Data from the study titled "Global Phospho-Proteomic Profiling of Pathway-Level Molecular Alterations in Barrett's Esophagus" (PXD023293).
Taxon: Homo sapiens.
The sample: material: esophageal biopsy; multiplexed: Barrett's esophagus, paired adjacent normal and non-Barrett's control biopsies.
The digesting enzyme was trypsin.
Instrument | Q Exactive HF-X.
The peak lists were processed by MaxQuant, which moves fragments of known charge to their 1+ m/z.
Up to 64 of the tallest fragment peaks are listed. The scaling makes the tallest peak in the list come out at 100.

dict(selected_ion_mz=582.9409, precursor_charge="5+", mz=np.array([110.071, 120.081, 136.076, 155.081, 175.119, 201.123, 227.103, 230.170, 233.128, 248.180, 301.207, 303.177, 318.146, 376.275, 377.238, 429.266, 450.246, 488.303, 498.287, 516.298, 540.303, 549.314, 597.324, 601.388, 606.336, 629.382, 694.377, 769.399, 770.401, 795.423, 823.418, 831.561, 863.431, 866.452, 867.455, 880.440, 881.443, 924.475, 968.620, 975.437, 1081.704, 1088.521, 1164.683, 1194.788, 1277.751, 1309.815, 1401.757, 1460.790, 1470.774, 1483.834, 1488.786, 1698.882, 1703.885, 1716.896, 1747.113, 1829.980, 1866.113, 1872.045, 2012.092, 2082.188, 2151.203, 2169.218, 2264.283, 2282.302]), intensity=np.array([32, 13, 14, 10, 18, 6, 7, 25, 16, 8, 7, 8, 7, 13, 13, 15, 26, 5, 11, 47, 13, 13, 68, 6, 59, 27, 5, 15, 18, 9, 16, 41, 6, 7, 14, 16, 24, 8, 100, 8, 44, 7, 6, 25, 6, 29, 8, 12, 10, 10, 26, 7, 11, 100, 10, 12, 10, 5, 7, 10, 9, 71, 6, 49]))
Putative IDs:
1. (tmt)-AQSLLSTDREASIDILHSIVK(tmt)R (confident)
Modifications: a TMT 6/10/11-plex tag on the N-terminus and a TMT 6/10/11-plex tag on K21; Molecular formula: C121[13C]8H222N34[15N]2O39; Calculated mass: 2909.6704 Da; Mass error: -0.8 ppm; Intensity explained: 61%; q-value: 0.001; Taxon: Homo sapiens; Stretches of unproven order: T7-D8, R9-A11, S18-K21
Peak annotations:
175.119 → y1
831.561 → y5
968.620 → y6
1081.704 → y7
1194.788 → y8
1309.815 → y9
1866.113 → y14
2082.188 → y16
2169.218 → y17
2282.302 → y18
301.207 → b1
429.266 → b2
516.298 → b3
629.382 → b4
1401.757 → b11
1488.786 → b12
1716.896 → b14
1829.980 → b15
2151.203 → y17-H2O
2264.283 → y18-H2O
498.287 → b3-H2O
1470.774 → b12-H2O
1698.882 → b14-H2O
488.303 → a3
601.388 → a4
1460.790 → a12
201.123 → int. SL
110.071 → H immonium
230.170 → whole tag